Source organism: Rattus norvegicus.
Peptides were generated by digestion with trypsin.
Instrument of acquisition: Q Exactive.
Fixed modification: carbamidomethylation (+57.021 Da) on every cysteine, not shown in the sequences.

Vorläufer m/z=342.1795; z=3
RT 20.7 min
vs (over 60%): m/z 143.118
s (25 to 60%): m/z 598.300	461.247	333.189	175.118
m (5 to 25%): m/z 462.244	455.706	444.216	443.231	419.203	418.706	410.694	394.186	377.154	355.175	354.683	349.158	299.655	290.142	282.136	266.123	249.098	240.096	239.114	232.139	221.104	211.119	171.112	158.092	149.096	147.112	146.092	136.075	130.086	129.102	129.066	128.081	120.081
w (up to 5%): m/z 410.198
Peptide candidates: {"GLQQHQTGR": "99%"}
Modified residues: none
Mass error: -4.2 ppm
Explained intensity: 64%
Cleavages seen: 6 of 8
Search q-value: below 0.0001
Protein's organism: Rattus norvegicus
Observed mass: 1023.517 Da
Identified fragments: 143.118 [a2]; 461.247 [y4]; 598.300 [y5]; 333.189 [y3]; 175.118 [y1]; 419.203 [y7-NH3++]; 232.139 [y2]; 299.655 [y5++]; 444.216 [y4-NH3]; 171.112 [b2]; 418.706 [y7-H2O++]; 158.092 [y1-NH3]; 354.683 [y6-H2O++]; 266.123 [int(QH)]; 443.231 [y4-H2O]; 410.198 [b4-NH3]